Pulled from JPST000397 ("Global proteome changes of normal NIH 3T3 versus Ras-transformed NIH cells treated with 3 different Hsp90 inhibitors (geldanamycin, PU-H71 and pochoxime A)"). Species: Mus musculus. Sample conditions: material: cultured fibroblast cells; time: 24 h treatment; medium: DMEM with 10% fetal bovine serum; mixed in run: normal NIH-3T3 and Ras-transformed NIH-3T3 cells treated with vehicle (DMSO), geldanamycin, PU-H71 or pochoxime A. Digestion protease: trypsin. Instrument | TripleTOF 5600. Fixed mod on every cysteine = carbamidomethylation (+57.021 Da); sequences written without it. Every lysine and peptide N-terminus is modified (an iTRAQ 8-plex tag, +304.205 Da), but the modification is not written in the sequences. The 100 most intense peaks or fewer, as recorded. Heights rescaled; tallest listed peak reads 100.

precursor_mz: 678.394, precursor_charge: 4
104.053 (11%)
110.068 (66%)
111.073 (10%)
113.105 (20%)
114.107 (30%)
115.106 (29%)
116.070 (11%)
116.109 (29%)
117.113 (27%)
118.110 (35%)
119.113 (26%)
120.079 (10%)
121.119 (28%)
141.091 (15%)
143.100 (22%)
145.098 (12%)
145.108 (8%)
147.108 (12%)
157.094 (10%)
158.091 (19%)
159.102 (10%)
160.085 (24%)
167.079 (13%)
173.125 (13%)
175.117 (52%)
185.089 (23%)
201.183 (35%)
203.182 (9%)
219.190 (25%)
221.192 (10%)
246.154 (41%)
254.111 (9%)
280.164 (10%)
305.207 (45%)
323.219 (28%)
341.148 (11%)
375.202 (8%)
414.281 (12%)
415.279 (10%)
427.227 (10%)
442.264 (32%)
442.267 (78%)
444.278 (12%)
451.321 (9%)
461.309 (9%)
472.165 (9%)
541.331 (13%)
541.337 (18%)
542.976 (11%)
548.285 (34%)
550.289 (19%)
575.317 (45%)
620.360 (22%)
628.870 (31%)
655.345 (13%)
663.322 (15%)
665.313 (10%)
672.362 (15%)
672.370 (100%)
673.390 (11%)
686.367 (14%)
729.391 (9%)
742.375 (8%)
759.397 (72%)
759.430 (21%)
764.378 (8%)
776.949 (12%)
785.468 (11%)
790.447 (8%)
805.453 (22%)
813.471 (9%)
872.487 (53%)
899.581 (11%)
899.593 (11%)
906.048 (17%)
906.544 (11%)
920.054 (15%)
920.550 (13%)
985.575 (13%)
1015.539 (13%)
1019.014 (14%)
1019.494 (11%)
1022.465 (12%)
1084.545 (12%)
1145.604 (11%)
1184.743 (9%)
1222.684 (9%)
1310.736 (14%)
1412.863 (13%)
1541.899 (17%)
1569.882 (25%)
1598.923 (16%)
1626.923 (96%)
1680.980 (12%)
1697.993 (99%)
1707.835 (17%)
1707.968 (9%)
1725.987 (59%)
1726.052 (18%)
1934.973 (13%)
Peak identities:
- 175.12: y1
- 246.15: y2
- 375.20: y3
- 575.32: y5
- 672.37: y6
- 759.40: y7
- 872.49: y8
- 985.58: y9
- 461.31: b1
- 628.87: b8++
- 1569.88: b11
- 785.47: b11++
- 1626.92: b12
- 542.98: b12+++
- 1725.99: b13
- 920.05: b14++
- 158.09: y1-NH3
- 655.35: y6-NH3
- 742.38: y7-NH3
- 899.58: b5-NH3
- 620.36: b8-NH3++
- 1310.74: b9-NH3
- 776.95: b11-NH3++
- 805.45: b12-NH3++
- 1707.97: b13-H2O
- 1541.90: a11
- 1598.92: a12
- 1697.99: a13
- 341.15: internal PQD
- 113.11: tag reporter
- 114.11: tag reporter
- 115.11: tag reporter
- 116.11: tag reporter
- 117.11: tag reporter
- 118.11: tag reporter
- 119.11: tag reporter
- 121.12: tag reporter
- 920.55: b14++ 13C
Possible sequences: {"RLVSRPQDALEGVILSPSLEAR": "99%"}
Mods: only the fixed ones
Calculated monoisotopic mass: 2709.5444 Da
Explained intensity: 53%
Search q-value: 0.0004
Taxon: Mus musculus
Neutral mass: 2709.547 Da
Order not fixed by the main ion series: L2-D8, A9-E11, S18-L19